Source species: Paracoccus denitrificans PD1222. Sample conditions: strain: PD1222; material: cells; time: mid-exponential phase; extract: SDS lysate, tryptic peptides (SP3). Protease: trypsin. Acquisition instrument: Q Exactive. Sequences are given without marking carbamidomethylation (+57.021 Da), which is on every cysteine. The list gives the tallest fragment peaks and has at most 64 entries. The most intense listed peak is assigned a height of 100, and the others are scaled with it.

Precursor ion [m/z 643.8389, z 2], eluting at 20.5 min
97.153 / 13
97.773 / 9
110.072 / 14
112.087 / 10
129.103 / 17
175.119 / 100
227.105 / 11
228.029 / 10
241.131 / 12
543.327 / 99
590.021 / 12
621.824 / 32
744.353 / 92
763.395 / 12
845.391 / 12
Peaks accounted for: y1 +R (175.119) | y5 (543.327) | b6 (744.353) | b7 +T (845.391) | b2-NH3 (241.131) | imm R-NH3 (112.087)
Peptide matches: {"TRELEDTPAVR": "fairly high"}
Formula: C53H91N17O20 | Calculated mass: 1285.6626 Da | Precursor error: +0.5 ppm | Matched intensity: 72% | Cleavages seen: 3 of 10 | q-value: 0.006 | Neutral mass: 1285.663 Da | Residues whose order the peaks leave open: T1-D6, P8-V10